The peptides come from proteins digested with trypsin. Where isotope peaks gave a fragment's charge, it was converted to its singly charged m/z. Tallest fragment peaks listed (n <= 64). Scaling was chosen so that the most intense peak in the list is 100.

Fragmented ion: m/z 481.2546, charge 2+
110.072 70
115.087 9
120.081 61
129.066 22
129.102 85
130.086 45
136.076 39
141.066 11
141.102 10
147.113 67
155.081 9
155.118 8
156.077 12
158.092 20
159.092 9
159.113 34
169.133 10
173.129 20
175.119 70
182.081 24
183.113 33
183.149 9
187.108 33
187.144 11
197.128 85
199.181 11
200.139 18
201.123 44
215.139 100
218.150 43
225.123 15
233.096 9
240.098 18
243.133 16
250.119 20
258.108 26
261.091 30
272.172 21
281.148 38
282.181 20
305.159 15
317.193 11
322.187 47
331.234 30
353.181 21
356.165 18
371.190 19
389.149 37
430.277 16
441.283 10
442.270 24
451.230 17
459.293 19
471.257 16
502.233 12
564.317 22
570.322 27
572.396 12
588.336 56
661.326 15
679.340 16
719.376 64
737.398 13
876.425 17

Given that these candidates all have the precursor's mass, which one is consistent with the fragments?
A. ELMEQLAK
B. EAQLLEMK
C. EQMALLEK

Option A. b and y ion matches: 7 for A, 1 for B and 3 for C.

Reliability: 99%
Peaks accounted for:
ion	m/z
a2	215.139
y1-18	129.102
y1	147.113
y6	719.376
y5	588.336
y1-17	130.086
y2-17	201.123
y2	218.150
MEQ internal	389.149
y3	331.234
y5-18	570.322
y4-17	442.270
EQL-18 internal	353.181
y4	459.293
EQL internal	371.190
b3-18	356.165
y2-18	200.139
b2	243.133
b2-18	225.123
LMEQ internal	502.233
y4-18	441.283